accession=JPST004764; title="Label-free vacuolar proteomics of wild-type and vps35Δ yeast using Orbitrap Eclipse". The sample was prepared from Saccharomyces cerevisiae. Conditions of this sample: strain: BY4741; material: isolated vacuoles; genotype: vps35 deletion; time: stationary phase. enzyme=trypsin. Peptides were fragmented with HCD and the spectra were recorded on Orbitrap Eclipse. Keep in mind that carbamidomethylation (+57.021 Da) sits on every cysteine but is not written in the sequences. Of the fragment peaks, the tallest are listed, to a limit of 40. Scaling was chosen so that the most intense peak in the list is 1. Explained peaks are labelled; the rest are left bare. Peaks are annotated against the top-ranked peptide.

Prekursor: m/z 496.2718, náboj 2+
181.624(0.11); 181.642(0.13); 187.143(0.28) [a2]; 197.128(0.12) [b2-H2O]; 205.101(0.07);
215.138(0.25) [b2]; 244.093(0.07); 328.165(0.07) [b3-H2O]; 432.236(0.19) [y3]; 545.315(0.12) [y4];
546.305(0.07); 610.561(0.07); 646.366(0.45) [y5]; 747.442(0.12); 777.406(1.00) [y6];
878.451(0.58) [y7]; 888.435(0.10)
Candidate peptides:
* ITMTLAWR - very high, 99%
Monoisotopic mass: 990.5321 Da; Error: -3.0 ppm; Bond coverage: 5 of 7; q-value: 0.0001; Taxon: Saccharomyces cerevisiae